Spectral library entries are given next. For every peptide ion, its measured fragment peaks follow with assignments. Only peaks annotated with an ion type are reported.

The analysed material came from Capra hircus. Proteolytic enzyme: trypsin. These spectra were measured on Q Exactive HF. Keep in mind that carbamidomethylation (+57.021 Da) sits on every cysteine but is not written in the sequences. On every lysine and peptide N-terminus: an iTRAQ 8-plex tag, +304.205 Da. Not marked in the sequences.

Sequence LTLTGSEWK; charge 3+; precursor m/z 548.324
	102.0549: 27 Imm-E
	159.0769: 7 int(TG)
	159.0916: 100 Imm-W
	305.2092: 23 tag ion
	310.6874: 16 y(2)-NH3++
	390.2996: 8 a(1)+
	418.2934: 68 b(1)+
	451.3147: 85 y(1)+
	501.3296: 53 b(2)-H2O+
	519.3417: 61 b(2)+
	604.4302: 8 a(3)+
	614.4126: 13 b(3)-H2O+
	632.4266: 29 b(3)+
	637.3950: 38 y(2)+
	790.4944: 9 b(5)+
	859.5110: 11 b(6)-H2O+
	877.5234: 7 b(6)+
Confidence: 0.99

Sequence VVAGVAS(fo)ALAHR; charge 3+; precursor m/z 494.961
	110.0713: 23 Imm-H
	129.1024: 16 int(GV-CO)
	157.0966: 6 int(GV)
	158.0925: 6 y(1)-NH3+
	159.0766: 6 int(AS(fo)-CO)
	171.1129: 5 int(VA)
	175.1191: 40 y(1)+
	187.0714: 9 int(AS(fo))
	209.1034: 9 int(AH)
	228.1346: 9 int(VAG)
	258.1086: 7 int(AS(fo)A)
	295.1515: 15 y(2)-NH3+
	312.1784: 12 y(2)+
	366.1886: 9 y(3)-NH3+
	376.2834: 16 a(1)+
	383.2155: 30 y(3)+
	404.2779: 100 b(1)+
	475.3518: 6 a(2)+
	503.3466: 53 b(2)+
	550.3101: 5 y(5)-NH3+
	567.3367: 53 y(5)+
	574.3839: 19 b(3)+
	631.4050: 70 b(4)+
	665.3374: 5 y(6)-NH3+
	682.3640: 39 y(6)+
	730.4745: 9 b(5)+
	753.4008: 48 y(7)+
	909.4905: 12 y(9)+
	916.5385: 5 b(7)+
	980.5280: 8 y(10)+
Confidence: 0.90